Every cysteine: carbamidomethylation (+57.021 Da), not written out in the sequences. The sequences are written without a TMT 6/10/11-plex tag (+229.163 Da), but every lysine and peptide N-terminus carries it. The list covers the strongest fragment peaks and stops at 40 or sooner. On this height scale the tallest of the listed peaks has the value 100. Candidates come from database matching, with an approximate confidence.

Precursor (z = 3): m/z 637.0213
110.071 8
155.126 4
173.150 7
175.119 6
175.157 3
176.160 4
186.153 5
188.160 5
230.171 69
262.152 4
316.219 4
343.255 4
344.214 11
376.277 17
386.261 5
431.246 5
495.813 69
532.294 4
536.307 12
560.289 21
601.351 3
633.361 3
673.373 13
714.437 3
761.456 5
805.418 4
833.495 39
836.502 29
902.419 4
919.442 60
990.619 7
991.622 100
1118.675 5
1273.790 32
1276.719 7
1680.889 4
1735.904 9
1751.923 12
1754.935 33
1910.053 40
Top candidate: NSELMDPKCK (prob. 99%)
Chemical formula: C73[13C]12H144N17[15N]3O24S2 | Calculated mass: 1908.0417 Da | Mass error: +0.2 ppm | Matched intensity: 43% | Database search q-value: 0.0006 | Measured neutral mass: 1908.042 Da | Stretches of unproven order: M5-D6, P7-K8
Peak assignments:
intact tag: 230.171
a_1+: 316.219
b_1+: 344.214
y_1+: 376.277
b_2+: 431.246
y_4++: 495.813
a_3+: 532.294
y_2+: 536.307
b_3+: 560.289
b_4+: 673.373
b_6-NH3+: 902.419
b_6+: 919.442
y_4+: 990.619

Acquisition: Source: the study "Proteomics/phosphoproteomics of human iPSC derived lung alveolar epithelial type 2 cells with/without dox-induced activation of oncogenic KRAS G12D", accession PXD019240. Organism: Homo sapiens. Protease: trypsin. Spectrometer: Q Exactive HF-X. The peak lists were processed by MaxQuant, which moves fragments of known charge to their 1+ m/z.